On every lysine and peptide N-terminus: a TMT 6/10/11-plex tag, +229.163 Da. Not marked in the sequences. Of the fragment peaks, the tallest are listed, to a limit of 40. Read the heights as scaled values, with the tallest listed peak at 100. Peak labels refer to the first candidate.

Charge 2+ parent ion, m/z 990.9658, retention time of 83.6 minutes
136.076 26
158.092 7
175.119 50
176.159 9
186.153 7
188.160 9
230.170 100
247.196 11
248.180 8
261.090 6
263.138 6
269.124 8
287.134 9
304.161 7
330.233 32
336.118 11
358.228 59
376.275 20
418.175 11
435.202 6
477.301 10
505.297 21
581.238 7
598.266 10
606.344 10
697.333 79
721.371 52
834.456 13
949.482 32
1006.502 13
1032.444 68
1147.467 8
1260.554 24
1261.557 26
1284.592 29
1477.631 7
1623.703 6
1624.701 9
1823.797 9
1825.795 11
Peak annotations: y1+ = 175.119; y2+ = 304.161; y3+ = 435.202; y4+ = 598.266; y5+ = 697.333; y8+ = 1032.444; y9+ = 1147.467; y10+ = 1260.554; y13+ = 1623.703; b1+ = 358.228; b2+ = 505.297; b3+ = 606.344; b4+ = 721.371; b5+ = 834.456; b6+ = 949.482; b7+ = 1006.502; b9+ = 1284.592; y1-NH3+ = 158.092; y2-NH3+ = 287.134; y3-NH3+ = 418.175; y4-NH3+ = 581.238; a1+ = 330.233; a2+ = 477.301; internal ME = 261.090; internal VY = 263.138; internal DGY = 336.118; imm(Y) = 136.076; cleaved tag = 230.170; y10+ isotope = 1261.557; y13+ isotope = 1624.701
Peptide: QFTDLDGYDVYMER (confidence 99%)
Mods: only the fixed ones
Chemical formula: C85[13C]4H130N19[15N]O29S
Calculated monoisotopic mass: 1979.9138 Da
Mass error: +1.6 ppm
Share of listed intensity explained: 88%
Bonds covered: 12 of 13
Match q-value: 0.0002
From protein: GM01152p (Dmel\CG3040, Q9W3T9)
Residues: 216-229
Species: Drosophila melanogaster
Measured neutral mass: 1979.917 Da

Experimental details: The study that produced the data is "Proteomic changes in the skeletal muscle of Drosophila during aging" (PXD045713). The sample was obtained from Drosophila melanogaster. Experimental condition: run type: fraction series; strain: w1118; material: thorax (skeletal muscle), male; mixed conditions: age 1 week and 8 weeks; fraction: 9. Peptides were produced with trypsin as the protease. Instrument and fragmentation method: Orbitrap Fusion, HCD.